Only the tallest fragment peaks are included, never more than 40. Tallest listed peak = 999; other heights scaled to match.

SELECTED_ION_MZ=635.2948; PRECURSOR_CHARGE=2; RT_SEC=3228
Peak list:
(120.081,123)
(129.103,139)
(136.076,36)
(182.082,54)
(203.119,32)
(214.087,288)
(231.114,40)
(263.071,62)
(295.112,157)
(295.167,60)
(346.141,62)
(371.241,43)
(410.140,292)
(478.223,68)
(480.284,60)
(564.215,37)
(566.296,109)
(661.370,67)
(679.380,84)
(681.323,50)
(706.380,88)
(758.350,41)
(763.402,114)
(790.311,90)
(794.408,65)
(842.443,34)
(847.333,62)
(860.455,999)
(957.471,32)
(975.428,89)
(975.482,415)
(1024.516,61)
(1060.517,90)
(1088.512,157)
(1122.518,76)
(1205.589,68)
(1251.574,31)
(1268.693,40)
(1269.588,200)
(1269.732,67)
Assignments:
mz,ion
182.082,y1 +Y
295.167,y2 +L
480.284,y4 +GK
706.380,y6 +PE
763.402,y7 +G
860.455,y8 +P
975.482,y9 +D
1122.518,y10 +M(ox)
295.112,b2 +FM(ox)
410.140,b3 +D
564.215,b5 +PG
790.311,b7 +PE
847.333,b8 +G
975.428,b9 +K
1088.512,b10 +L
842.443,y8-H2O
957.471,y9-H2O
231.114,b2-CH4SO
346.141,b3-CH4SO
1024.516,b10-CH4SO
1060.517,a10
1269.588,parent
263.071,int(M(ox)D)
566.296,int(PGPEGK)
120.081,Imm-F
136.076,Imm-Y
Candidates: {"FM(ox)DPGPEGKLY": 0.99}
Mods: oxidation on M2
Molecular formula: C58H84N12O18S
Calculated mass: 1268.5747 Da
Precursor error: +0.3 ppm
Matched intensity: 77%
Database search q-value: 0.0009
Taxon: Homo sapiens
Neutral mass: 1268.575 Da

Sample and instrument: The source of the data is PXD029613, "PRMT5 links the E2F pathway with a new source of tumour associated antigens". Biological source: Homo sapiens. Was there a digestion step? No, the peptides were measured without protease treatment. Instrument used: Orbitrap Fusion Lumos.